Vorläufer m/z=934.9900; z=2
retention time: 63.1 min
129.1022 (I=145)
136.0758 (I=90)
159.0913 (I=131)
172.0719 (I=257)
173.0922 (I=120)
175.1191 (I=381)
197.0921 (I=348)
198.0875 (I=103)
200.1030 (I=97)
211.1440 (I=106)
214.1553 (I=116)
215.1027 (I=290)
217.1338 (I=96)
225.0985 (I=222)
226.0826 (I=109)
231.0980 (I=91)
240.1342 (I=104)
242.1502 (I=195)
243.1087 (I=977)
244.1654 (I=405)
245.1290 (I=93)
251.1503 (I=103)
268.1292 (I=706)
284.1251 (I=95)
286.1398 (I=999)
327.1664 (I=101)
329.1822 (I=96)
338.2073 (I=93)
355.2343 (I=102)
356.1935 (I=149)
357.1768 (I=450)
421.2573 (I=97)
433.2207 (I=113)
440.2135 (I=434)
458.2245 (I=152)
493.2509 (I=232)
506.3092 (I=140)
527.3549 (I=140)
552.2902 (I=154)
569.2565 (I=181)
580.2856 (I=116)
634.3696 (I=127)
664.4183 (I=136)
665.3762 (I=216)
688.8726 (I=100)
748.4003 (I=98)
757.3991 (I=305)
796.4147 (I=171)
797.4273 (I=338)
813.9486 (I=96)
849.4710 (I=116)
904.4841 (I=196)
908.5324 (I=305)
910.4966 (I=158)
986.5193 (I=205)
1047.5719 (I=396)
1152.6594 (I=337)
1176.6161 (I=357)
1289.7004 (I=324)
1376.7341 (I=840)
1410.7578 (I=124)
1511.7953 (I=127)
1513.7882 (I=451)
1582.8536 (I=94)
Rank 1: (carb)-QALHSLELHYQAFLR (prob. 99%)
Modified residues: carbamylation on the N-terminus | Calculated mass: 1867.9693 Da | Error: -2.1 ppm | Intensity explained: 44% | Protein match: Plectin (PLEC, Q15149) | Residues: 1061-1075 | Precursor neutral mass: 1867.965 Da | Order not shown by the fragments: L8-H9, A12-L14
Labelled peaks: 136.0758 [Imm-Y], 172.0719 [b1], 175.1191 [y1], 200.1030 [int. QA], 225.0985 [b2-H2O], 226.0826 [b2-NH3], 243.1087 [b2], 251.1503 [int. LH], 356.1935 [b3], 493.2509 [b4], 506.3092 [y4], 552.2902 [a5], 580.2856 [b5], 634.3696 [y5], 688.8726 [y11++], 748.4003 [y12-H2O++], 757.3991 [y12++], 797.4273 [y6], 813.9486 [y13++], 1047.5719 [y8], 1176.6161 [y9], 1289.7004 [y10], 1376.7341 [y11], 1513.7882 [y12]

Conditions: Organism(s): Homo sapiens. Sample conditions: clinical group: histologically normal; time: adult; material: monocytes; extract: basic reversed-phase peptide fractionation; method: basic reversed-phase fractionation, LTQ Orbitrap Elite; fraction: 02. Protease for the digest: trypsin. Fragmentation was done with HCD.